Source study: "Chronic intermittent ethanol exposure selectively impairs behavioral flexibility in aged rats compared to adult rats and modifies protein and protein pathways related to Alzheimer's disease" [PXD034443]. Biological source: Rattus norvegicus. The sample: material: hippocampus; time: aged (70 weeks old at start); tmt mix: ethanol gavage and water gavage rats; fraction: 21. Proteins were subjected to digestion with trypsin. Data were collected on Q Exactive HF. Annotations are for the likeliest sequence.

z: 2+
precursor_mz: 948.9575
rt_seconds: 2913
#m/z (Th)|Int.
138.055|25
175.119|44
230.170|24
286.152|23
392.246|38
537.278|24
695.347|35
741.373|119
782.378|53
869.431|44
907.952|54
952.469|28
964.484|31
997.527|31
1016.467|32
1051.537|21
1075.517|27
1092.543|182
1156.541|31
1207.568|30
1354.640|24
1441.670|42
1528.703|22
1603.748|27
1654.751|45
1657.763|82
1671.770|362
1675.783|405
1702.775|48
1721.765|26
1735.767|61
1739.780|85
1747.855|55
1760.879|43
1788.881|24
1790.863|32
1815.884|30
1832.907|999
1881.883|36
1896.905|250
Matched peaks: 175.119 = y1 | 537.278 = y4 | 695.347 = y6 | 782.378 = y7 | 1156.541 = y10 | 392.246 = b1 | 741.373 = b4 | 869.431 = b5 | 1016.467 = b6 | 286.152 = y2-NH3 | 964.484 = y9-CH4SO | 1092.543 = y10-CH4SO | 1207.568 = y11-CH4SO | 1354.640 = y12-CH4SO | 1441.670 = y13-CH4SO | 952.469 = b6-CH4SO | 1051.537 = b7-CH4SO | 1896.905 = prec
Suggested sequence: [+304.2071]-SSFDQM[+15.9949]VSGTSFQR
Confidence: probable
PTMs: a TMTpro tag on the N-terminus and oxidation on M6
Calculated monoisotopic mass: 1895.9008 Da
Backbone bonds with an ion: 8 of 13
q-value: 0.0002
Protein: 2-oxoglutarate dehydrogenase-like, mitochondrial (Ogdhl, D3ZQD3)
Position in protein: 856-869